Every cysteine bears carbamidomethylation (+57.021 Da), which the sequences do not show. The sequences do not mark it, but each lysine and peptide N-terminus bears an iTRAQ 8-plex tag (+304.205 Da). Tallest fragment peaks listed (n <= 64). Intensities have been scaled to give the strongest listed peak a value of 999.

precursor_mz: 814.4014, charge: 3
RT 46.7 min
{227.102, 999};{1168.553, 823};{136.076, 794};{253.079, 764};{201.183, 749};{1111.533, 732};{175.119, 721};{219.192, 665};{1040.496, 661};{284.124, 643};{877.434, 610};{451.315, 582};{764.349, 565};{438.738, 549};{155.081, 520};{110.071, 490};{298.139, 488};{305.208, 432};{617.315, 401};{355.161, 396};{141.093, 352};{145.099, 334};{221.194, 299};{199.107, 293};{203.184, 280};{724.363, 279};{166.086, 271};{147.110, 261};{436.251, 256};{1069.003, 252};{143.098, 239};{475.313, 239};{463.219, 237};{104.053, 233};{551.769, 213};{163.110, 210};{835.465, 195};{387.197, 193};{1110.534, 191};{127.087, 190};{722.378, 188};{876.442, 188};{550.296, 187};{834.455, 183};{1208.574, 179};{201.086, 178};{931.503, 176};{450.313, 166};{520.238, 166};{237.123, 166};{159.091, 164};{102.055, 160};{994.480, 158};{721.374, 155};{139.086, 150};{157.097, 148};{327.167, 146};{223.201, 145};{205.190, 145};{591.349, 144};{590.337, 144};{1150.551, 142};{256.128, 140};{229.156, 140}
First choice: MNLSEDVDLEDYVARPDR
How sure: good, 90%
Molecular formula: C96[13C]7H165N28[15N]O37S
Monoisotopic mass: 2440.1847 Da
Error: -1.0 ppm
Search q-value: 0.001
From protein: 26S protease regulatory subunit 6b (C7M84_010941, A0A423T2X3)
Protein positions: 350-367
Measured neutral mass: 2440.182 Da
Stretches of unproven order: L3-D6, V7-D8, L9-D11, Y12-R15, P16-D17
Labelled peaks:
- y1, 175.119
- y3, 387.197
- y7++, 438.738
- y10++, 617.315
- y12++, 724.363
- b1, 436.251
- b2, 550.296
- b6, 994.480
- b8, 1208.574
- y9-H2O++, 551.769
- imm. E, 102.055
- imm. M, 104.053
- imm. Y, 136.076

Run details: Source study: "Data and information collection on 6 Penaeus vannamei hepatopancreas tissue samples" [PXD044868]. The sample derives from Penaeus vannamei. The sample: material: hepatopancreas; treatment: white spot syndrome virus infection; time: 12 h post infection. Proteolysis was carried out with trypsin. Which instrument? Q Exactive HF.